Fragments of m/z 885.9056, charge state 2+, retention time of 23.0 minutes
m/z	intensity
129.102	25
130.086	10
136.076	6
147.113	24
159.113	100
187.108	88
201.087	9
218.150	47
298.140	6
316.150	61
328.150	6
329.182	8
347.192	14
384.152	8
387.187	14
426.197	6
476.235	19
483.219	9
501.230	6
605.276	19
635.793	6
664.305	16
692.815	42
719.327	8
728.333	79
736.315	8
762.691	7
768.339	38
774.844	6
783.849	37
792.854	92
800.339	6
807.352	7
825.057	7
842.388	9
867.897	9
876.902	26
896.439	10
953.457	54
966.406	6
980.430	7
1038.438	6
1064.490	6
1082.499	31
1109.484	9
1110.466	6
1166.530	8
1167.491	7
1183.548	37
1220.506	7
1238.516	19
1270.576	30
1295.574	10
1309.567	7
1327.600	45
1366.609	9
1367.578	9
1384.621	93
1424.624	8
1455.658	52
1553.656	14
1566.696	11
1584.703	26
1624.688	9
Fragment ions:
129.10: y1-H2O
130.09: y1-NH3
136.08: imm Y
147.11: y1
159.11: a2
187.11: b2
201.09: internal-EA
218.15: y2
298.14: b3-H2O
316.15: b3
329.18: y3-H2O
347.19: y3
387.19: b4
426.20: b5-H2O
476.24: y4
483.22: b6-H2O
501.23: b6
605.28: y5
635.79: y11 2+
664.31: y12 2+
692.82: y13 2+
719.33: y14-H2O 2+
728.33: y14 2+
768.34: y6
783.85: y15-H2O 2+
792.85: y15 2+
800.34: b9-H2O
842.39: y16 2+
876.90: precursor-H2O 2+
896.44: y7
953.46: y8
1064.49: y9-H2O
1082.50: y9
1166.53: b12
1183.55: y10
1270.58: y11
1295.57: b13
1327.60: y12
1366.61: y13-H2O
1384.62: y13
1424.62: b14
1455.66: y14
1553.66: b15
1566.70: y15-H2O
1584.70: y15
1624.69: b16
Call: SVEAGGSTEGKYEEEAK
Estimated confidence: 0.99
PTMs: none; Cleavages seen: 16 of 16; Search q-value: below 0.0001; Protein: Solute carrier family 23 member 2 (Slc23a2, Q9EPR4); Precursor neutral mass: 1769.797 Da; Stretches of unproven order: none

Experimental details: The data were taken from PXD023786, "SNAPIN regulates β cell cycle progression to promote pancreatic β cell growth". Source species: Mus musculus. Proteins were subjected to digestion with trypsin. Fragmentation: HCD; instrument: Orbitrap Fusion Lumos.